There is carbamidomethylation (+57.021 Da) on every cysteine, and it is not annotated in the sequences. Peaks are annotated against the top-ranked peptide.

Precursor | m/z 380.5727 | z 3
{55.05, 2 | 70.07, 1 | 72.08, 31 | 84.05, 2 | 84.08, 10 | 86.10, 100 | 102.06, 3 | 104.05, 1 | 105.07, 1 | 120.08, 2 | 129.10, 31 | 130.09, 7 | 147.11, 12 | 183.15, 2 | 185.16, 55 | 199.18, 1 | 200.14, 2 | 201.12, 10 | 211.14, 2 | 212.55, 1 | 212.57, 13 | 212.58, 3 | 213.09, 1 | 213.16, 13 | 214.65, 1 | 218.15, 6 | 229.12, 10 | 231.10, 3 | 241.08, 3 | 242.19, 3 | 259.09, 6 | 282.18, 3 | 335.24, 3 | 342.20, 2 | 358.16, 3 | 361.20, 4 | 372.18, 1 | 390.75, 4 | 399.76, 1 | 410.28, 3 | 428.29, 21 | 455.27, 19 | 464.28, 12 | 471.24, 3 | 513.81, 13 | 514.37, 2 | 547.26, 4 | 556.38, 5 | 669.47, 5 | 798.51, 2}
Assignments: y1 147.11, y2 218.15, y4 428.29, y4^2+ 214.65, y5 556.38, y6 669.47, y6^2+ 335.24, y7 798.51, y7^2+ 399.76, y8^2+ 464.28, y9^2+ 513.81, b2 213.16, b3 342.20, b4 471.24, y1-18 129.10, y1-17 130.09, y2-18 200.14, y2-17 201.12, y4-18 410.28, y7-18^2+ 390.75, y8-18^2+ 455.27, a2 185.16, int(PL-28) 183.15, int(PL) 211.14, int(VE) 229.12, int(EE-28) 231.10, int(EE-18) 241.08, int(LK) 242.19, int(EE) 259.09, int(PLA) 282.18, int(VEE) 358.16, int(EEL) 372.18, imm(P) 70.07, imm(V) 72.08, imm(E-18) 84.05, imm(K-17) 84.08, imm(L/I) 86.10, imm(E) 102.06
Candidates:
1. LVEELKPLAK, 99%
Intensity explained: 92%
Bond coverage: 8 of 9
From protein: Protein disulfide-isomerase (CNAG_06240, J9VW50)
Residues: 270-279
Organism: Cryptococcus neoformans

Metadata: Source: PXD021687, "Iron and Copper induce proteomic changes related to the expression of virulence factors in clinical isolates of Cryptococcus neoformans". The sample was sourced from Cryptococcus neoformans VNI. Sample details: strain: clinical isolate 2807 (VNI); material: cytoplasmic protein extract of yeast cells; medium: minimal medium. Proteins were digested with trypsin. MS used: Q Exactive HF.